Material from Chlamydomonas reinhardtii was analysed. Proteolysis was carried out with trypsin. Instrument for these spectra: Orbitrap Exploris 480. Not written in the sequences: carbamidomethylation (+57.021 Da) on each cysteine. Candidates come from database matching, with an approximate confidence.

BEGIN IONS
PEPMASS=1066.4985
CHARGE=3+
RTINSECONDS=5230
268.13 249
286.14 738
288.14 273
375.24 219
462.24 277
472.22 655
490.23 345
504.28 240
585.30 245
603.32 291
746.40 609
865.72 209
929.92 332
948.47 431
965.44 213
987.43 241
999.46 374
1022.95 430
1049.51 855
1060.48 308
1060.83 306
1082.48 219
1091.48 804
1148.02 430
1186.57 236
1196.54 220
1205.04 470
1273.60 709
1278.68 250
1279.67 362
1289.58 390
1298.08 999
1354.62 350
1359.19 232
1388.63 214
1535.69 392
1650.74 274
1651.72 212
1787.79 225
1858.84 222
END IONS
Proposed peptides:
1) TTTWIWNLHADAHDFDSHTSDLEEISR (highly likely)
Chemical formula: C140H201N39O48; Calculated monoisotopic mass: 3196.4486 Da; Bonds covered: 20 of 26; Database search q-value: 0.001; Protein's organism: Chlamydomonas reinhardtii; Order not fixed by the main ion series: S20-D21, L22-E23, I25-R27
Identified fragments:
b(3)-18: 286.14
internal TW: 288.14
y(3): 375.24
a(4): 462.24
b(4)-18: 472.22
b(4): 490.23
y(4): 504.28
b(5)-18: 585.30
b(5): 603.32
y(6): 746.40
y(16)(2+): 929.92
y(8): 948.47
y(24)(3+): 965.44
y(17)(2+): 987.43
y(18)(2+): 1022.95
y(9): 1049.51
prec-17(3+): 1060.83
y(19)-18(2+): 1082.48
y(19)(2+): 1091.48
y(20)(2+): 1148.02
y(10): 1186.57
y(21)-17(2+): 1196.54
y(21)(2+): 1205.04
y(11): 1273.60
y(22)-17(2+): 1289.58
y(22)(2+): 1298.08
y(23)(2+): 1354.62
y(12): 1388.63
y(13): 1535.69
y(14): 1650.74
y(15): 1787.79
y(16): 1858.84